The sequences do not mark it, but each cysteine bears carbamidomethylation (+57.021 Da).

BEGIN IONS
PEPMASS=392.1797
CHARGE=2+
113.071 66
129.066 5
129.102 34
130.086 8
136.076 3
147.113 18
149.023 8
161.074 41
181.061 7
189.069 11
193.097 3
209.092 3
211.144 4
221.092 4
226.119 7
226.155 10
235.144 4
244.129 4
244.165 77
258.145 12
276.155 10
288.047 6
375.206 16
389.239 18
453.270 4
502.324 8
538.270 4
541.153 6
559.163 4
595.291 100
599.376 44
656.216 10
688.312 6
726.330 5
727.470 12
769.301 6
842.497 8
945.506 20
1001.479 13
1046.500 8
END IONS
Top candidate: GMGYMPK, probability 98%
Modifications: none | Mass error: -0.9 ppm | Backbone bonds with an ion: 6 of 6 | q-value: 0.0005 | Neutral mass: 782.345 Da | Order not fixed by the main ion series: none
Identified fragments: 595.29 is y5+ | 244.17 is y2+ | 161.07 is a2+ | 129.10 is y1-H2O+ | 147.11 is y1+ | 375.21 is y3+ | 189.07 is b2+ | 226.16 is y2-H2O+ | 130.09 is y1-NH3+ | 726.33 is y6+ | 221.09 is internal GY | 538.27 is y4+ | 193.10 is internal GY-CO | 136.08 is immonium Y

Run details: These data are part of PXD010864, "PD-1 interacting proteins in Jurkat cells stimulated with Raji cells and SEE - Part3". This sample is of Homo sapiens origin. Digestion protease: trypsin. Tandem mass spectra were obtained on Orbitrap Fusion Lumos. These are deconvoluted peaks, so an ion of higher charge, the precursor included, can appear at its 1+ m/z.